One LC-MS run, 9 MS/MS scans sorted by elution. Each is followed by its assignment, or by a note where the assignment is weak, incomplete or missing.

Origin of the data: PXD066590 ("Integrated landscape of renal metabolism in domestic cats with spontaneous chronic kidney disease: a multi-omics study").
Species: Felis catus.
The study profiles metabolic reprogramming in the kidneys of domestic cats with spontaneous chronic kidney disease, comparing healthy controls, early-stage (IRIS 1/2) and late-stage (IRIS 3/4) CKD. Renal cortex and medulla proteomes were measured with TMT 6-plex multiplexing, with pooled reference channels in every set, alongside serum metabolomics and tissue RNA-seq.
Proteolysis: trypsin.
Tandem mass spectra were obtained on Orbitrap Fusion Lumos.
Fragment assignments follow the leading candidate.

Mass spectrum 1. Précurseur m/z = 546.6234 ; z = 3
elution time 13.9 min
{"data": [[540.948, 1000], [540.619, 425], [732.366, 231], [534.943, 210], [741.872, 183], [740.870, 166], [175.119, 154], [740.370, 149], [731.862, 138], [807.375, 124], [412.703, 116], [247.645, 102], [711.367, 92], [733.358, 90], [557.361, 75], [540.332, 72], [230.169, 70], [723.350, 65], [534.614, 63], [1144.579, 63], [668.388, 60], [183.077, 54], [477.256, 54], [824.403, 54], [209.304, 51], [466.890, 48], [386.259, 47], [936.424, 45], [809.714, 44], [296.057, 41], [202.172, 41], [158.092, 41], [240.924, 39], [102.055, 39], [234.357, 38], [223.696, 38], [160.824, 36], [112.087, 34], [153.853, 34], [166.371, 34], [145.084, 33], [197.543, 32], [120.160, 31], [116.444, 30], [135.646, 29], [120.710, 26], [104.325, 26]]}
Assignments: 175.119 (y1); 247.645 (y3 2+); 824.403 (y6); 412.703 (y6 2+); 557.361 (b3); 1144.579 (b8); 158.092 (y1-NH3); 477.256 (y3-NH3); 807.375 (y6-NH3); 936.424 (y7-NH3); 711.367 (y9-NH3 2+); 183.077 (b2-NH3); 540.332 (b3-NH3); 668.388 (b4-NH3); 540.619 (prec-H2O 3+); 540.948 (prec-NH3 3+); 102.055 (immonium E); 112.087 (immonium R-NH3); 230.169 (tag ion)
Potential peptides:
- QAK[TMT6plex]QESNEYRR (tentative, 60%)

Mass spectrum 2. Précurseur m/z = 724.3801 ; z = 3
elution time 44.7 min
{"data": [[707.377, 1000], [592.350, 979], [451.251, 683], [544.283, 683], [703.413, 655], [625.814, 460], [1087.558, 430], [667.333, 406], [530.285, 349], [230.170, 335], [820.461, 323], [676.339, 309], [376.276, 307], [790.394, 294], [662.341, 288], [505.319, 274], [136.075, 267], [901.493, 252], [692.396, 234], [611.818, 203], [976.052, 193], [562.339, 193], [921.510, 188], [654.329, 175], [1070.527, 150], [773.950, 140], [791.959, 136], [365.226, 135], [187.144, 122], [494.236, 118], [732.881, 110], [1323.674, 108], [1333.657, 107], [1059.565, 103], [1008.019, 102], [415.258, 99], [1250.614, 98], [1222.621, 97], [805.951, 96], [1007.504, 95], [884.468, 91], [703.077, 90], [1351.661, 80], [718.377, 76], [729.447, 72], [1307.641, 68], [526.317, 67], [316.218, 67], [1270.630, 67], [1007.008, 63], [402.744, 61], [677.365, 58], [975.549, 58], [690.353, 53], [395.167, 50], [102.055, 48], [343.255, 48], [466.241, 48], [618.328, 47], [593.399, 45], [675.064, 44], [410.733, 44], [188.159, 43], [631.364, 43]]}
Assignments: 376.276 (y1); 505.319 (y2); 592.350 (y3); 707.377 (y4); 820.461 (y5); 410.733 (y5 2+); 921.510 (y6); 1270.630 (y9); 343.255 (b1); 729.447 (b4); 365.226 (b4 2+); 901.493 (b6); 451.251 (b6 2+); 1087.558 (b8); 544.283 (b8 2+); 1250.614 (b9); 625.814 (b9 2+); 1351.661 (b10); 676.339 (b10 2+); 732.881 (b11 2+); 790.394 (b12 2+); 690.353 (y4-NH3); 884.468 (b6-NH3); 1070.527 (b8-NH3); 1333.657 (b10-H2O); 667.333 (b10-H2O 2+); 1059.565 (a8); 1222.621 (a9); 1323.674 (a10); 718.377 (prec-H2O 3+); 102.055 (immonium E); 136.075 (immonium Y); 230.170 (tag ion)
Potential peptides:
- [TMT6plex]-LRTEGDGEYTLN[Deamidated]SEK[TMT6plex] (confident, 99%)
Monoisotopic mass: 2170.1159 Da

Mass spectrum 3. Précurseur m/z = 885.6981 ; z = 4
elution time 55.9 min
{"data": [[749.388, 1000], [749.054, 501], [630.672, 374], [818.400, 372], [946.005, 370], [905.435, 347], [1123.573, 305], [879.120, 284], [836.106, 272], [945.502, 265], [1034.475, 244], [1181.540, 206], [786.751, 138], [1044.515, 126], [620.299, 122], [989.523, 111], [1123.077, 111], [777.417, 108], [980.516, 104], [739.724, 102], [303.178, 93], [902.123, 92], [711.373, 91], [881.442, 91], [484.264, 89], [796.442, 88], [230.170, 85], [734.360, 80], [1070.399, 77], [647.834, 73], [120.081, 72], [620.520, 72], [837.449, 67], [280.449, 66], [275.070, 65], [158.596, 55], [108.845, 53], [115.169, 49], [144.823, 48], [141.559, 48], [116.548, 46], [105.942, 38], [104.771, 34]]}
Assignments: 303.178 (y2); 620.299 (y5); 818.400 (y7); 905.435 (y8); 1034.475 (y9); 1181.540 (y10); 945.502 (b13 2+); 630.672 (b13 3+); 1123.077 (b17 2+); 749.054 (b17 3+); 786.751 (b18 3+); 120.081 (immonium F); 230.170 (tag ion); 749.388 (b17 3+ iso1); 946.005 (b13 2+ iso1); 1123.573 (b17 2+ iso1)
Potential peptides:
- [TMT6plex]-TSNSDRETK[TMT6plex]LPSDSPGNIFESPTTSEQR via the M+1 peak (fairly confident, 90%)
Monoisotopic mass: 3537.7589 Da
Protein's organism: Felis catus

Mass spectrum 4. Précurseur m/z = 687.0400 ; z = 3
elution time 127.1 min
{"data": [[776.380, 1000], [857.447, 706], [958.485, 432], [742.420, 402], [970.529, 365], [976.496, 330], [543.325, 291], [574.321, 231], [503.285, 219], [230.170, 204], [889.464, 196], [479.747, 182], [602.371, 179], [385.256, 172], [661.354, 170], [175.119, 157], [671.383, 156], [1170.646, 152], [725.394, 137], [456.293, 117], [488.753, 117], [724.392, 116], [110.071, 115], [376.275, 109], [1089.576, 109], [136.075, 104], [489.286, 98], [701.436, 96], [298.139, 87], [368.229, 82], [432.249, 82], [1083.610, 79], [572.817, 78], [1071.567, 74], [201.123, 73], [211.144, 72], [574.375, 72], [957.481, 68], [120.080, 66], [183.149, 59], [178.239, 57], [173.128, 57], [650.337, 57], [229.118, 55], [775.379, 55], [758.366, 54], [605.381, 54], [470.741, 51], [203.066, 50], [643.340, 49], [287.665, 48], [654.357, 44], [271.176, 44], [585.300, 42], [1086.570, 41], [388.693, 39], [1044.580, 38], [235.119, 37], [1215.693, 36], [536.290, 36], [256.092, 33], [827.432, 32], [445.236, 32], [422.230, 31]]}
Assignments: 175.119 (y1); 385.256 (y3); 456.293 (y4); 543.325 (y5); 671.383 (y6); 742.420 (y7); 857.447 (y8); 970.529 (y9); 1083.610 (y10); 1170.646 (y11); 432.249 (b2); 503.285 (b3); 574.321 (b4); 661.354 (b5); 776.380 (b6); 889.464 (b7); 976.496 (b8); 1089.576 (b9); 271.176 (y2-NH3); 368.229 (y3-NH3); 654.357 (y6-NH3); 725.394 (y7-NH3); 643.340 (b5-H2O); 758.366 (b6-H2O); 958.485 (b8-H2O); 1071.567 (b9-H2O); 173.128 (internal IS-CO); 183.149 (internal PL-CO); 201.123 (internal IS); 203.066 (internal SD); 211.144 (internal PL); 229.118 (internal DI); 230.170 (tag ion)
Potential peptides:
- [TMT6plex]-AMAASDISLLDAQSAPLR (confident, 99%)
Monoisotopic mass: 2058.0982 Da
Protein's organism: Bos taurus

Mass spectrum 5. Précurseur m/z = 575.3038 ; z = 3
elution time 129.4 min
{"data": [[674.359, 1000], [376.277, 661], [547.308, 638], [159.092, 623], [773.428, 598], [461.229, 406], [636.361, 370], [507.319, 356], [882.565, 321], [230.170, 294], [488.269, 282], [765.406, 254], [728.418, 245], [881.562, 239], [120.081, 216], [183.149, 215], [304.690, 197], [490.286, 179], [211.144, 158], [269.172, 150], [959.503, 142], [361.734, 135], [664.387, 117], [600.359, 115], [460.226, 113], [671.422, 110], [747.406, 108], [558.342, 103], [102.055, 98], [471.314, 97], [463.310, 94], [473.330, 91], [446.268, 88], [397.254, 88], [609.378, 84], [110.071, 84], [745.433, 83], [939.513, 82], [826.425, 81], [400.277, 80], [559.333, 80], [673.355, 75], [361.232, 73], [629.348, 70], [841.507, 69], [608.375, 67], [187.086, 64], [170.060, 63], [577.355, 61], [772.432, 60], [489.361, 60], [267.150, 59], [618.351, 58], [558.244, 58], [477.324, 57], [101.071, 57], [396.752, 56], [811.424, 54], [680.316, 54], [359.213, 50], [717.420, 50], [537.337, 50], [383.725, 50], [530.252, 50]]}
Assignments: 376.277 (y1); 507.319 (y2); 636.361 (y3); 765.406 (y4); 359.213 (b1); 559.333 (b3); 674.359 (b4); 773.428 (b5); 959.503 (b6); 618.351 (y3-H2O); 745.433 (a5); 102.055 (immonium E); 159.092 (immonium W); 230.170 (tag ion)
Potential peptides:
- [TMT6plex]-EISDVWEEMK[TMT6plex] (confident, 99%)
Monoisotopic mass: 1722.8904 Da
Protein's organism: Felis catus

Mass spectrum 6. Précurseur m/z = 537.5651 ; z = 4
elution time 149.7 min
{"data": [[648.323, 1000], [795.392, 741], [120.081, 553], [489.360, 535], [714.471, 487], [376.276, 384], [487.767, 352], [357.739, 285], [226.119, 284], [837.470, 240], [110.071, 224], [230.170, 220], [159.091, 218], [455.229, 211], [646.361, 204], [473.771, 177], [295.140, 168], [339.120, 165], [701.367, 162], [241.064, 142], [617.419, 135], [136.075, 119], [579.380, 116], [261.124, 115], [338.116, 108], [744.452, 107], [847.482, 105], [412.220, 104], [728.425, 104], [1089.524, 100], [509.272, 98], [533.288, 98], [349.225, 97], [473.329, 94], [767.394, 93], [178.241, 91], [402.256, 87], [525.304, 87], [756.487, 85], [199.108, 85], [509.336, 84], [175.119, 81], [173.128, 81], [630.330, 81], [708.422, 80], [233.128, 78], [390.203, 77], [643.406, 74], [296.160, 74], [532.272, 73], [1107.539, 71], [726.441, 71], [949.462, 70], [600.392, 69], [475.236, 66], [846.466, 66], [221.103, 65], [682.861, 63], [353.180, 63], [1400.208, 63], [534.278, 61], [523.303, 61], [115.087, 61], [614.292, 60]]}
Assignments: 376.276 (y1); 489.360 (y2); 617.419 (y3); 714.471 (y4); 357.739 (y4 2+); 402.256 (b2); 648.323 (b4); 795.392 (b5); 949.462 (b7); 1107.539 (b9); 600.392 (y3-NH3); 349.225 (y4-NH3 2+); 1089.524 (b9-H2O); 767.394 (a5); 226.119 (internal PQ); 412.220 (internal PGASV); 525.304 (internal PGASVI); 120.081 (immonium F); 230.170 (tag ion)
Potential peptides:
- [TMT6plex]-TAMDFPGASVILPQLK[TMT6plex] via the M+1 peak (confident, 99%)
Monoisotopic mass: 2145.2273 Da
Protein's organism: Felis catus

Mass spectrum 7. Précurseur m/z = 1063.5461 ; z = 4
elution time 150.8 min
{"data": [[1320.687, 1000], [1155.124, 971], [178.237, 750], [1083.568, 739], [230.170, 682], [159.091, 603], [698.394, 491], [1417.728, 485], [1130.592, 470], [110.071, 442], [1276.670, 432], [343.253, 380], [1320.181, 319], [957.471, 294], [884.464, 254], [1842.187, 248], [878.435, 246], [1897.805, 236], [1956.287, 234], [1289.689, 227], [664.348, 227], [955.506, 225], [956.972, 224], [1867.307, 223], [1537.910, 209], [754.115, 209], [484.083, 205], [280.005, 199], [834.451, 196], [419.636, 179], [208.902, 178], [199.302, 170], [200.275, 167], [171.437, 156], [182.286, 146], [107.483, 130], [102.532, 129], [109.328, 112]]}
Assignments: 664.348 (y6); 834.451 (y8); 1130.592 (y12); 1155.124 (y23 2+); 1276.670 (y25 2+); 1320.181 (y26 2+); 343.253 (b1); 698.394 (b4); 884.464 (b5); 955.506 (b6); 1083.568 (b7); 110.071 (immonium H); 159.091 (immonium W); 230.170 (tag ion); 1320.687 (y26 2+ iso1)
Potential peptides:
- [TMT6plex]-LPEEWAQWFGHSGWPGYVRPLPAVEGPAAVAAPAYSR via the M+2 peak (fairly confident, 90%)
Monoisotopic mass: 4248.1537 Da

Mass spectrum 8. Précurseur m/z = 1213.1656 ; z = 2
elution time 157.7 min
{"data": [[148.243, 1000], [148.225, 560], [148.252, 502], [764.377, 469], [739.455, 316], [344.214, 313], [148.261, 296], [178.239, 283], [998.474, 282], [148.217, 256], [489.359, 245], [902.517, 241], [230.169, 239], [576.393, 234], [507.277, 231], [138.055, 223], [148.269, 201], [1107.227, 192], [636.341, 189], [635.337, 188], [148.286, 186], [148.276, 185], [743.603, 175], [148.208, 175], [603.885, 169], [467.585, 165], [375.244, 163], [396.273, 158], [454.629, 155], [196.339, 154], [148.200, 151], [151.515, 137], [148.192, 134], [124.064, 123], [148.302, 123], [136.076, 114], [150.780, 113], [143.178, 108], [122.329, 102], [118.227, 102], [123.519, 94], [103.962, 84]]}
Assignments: 489.359 (y2); 576.393 (y3); 739.455 (y4); 902.517 (y5); 344.214 (b1); 507.277 (b2); 635.337 (b3); 764.377 (b4); 998.474 (b6); 136.076 (immonium Y); 230.169 (tag ion); 636.341 (b3 iso1)
Potential peptides:
- [TMT6plex]-NYQEYALANIIYYSLK[TMT6plex] via the M+1 peak (confident, 99%)
Monoisotopic mass: 2423.3142 Da
Protein's organism: Felis catus

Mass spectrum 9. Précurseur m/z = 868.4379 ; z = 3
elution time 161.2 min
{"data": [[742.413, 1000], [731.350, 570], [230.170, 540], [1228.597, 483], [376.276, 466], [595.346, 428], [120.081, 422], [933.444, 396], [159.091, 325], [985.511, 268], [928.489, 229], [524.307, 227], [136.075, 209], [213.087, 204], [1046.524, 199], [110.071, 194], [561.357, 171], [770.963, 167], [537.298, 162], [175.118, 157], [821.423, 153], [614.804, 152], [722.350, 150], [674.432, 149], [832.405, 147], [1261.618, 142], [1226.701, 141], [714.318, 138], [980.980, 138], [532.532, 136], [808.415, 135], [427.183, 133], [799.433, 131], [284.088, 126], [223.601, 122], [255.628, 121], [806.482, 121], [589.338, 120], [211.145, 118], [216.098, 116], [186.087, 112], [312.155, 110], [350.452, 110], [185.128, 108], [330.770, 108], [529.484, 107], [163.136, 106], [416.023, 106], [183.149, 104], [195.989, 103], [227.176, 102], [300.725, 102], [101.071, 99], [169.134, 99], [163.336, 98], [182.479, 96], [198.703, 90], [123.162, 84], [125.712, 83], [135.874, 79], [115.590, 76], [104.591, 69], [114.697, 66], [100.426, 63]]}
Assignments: 175.118 (y1); 731.350 (y6); 832.405 (y7); 933.444 (y8); 1046.524 (y9); 1261.618 (y11); 524.307 (b2); 595.346 (b3); 742.413 (b4); 928.489 (b5); 985.511 (b6); 1228.597 (b8); 714.318 (y6-NH3); 183.149 (internal PL-CO); 186.087 (internal GQ); 211.145 (internal PL); 216.098 (internal NT); 101.071 (immonium Q); 120.081 (immonium F); 159.091 (immonium W); 230.170 (tag ion)
Potential peptides:
- [TMT6plex]-FFAFWGQDLNTLTTPLEC[Carbamidomethyl]GR via the M+1 peak (confident, 99%)
Monoisotopic mass: 2601.2889 Da
Protein's organism: Felis catus